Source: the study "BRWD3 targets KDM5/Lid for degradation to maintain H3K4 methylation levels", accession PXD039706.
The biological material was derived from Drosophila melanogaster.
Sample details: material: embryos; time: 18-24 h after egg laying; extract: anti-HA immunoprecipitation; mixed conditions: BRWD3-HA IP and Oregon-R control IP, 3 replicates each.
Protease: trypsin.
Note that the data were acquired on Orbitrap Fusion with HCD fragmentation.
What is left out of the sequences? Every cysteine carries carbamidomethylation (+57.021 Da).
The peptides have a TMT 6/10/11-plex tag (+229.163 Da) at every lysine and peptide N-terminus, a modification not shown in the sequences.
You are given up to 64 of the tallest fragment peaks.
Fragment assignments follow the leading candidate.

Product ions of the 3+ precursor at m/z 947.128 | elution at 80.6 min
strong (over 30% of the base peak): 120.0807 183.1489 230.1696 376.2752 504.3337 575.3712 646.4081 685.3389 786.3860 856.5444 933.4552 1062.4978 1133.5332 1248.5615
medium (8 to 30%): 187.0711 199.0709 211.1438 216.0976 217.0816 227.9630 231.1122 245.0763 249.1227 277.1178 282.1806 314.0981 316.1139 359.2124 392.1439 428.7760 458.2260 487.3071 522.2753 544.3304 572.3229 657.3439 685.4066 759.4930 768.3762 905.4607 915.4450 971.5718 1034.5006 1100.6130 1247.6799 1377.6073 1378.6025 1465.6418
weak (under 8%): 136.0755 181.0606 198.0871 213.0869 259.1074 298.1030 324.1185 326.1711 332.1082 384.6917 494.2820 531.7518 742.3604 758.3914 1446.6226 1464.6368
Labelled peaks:
- imm. F, 120.08
- imm. Y, 136.08
- int(PL-CO), 183.15
- int(AD), 187.07
- int(SQ-H2O), 198.09
- int(ES-H2O), 199.07
- int(PL), 211.14
- int(DP), 213.09
- int(SQ), 216.10
- int(ES), 217.08
- cleaved tag, 230.17
- int(TF-H2O), 231.11
- int(DE), 245.08
- int(TF), 249.12
- int(FE-H2O), 259.11
- int(FE), 277.12
- int(PLA), 282.18
- int(EAD-H2O), 298.10
- int(DES-H2O), 314.10
- int(EAD), 316.11
- int(DPL), 326.17
- int(DES), 332.11
- b1, 359.21
- y1, 376.28
- int(FED), 392.14
- y6²⁺, 428.78
- y2-NH3, 487.31
- a2, 494.28
- y2, 504.33
- b2, 522.28
- y3, 575.37
- y4, 646.41
- a3, 657.34
- b3, 685.34
- a4, 758.39
- y5, 759.49
- b4-H2O, 768.38
- b4, 786.39
- y6, 856.54
- a5, 905.46
- b5-H2O, 915.45
- b5, 933.46
- y7, 971.57
- a6, 1034.50
- b6, 1062.50
- y8, 1100.61
- b7, 1133.53
- y9, 1247.68
- b8, 1248.56
- b9, 1377.61
- b9 isotope, 1378.60
- b10-H2O, 1446.62
- b10, 1464.64
- b10 isotope, 1465.64
Top candidate: EYYTFEADESQFEDPLAAQK [99%]
Modified residues: only the fixed ones
Formula: C123[13C]8H189N25[15N]2O43
Theoretical neutral mass: 2838.3642 Da
Cleavages seen: 19 of 19
Protein: RT02919p (TwdlO, Q9VBD8)
Protein's organism: Drosophila melanogaster
Precursor neutral mass: 2838.362 Da
Order not fixed by the main ion series: none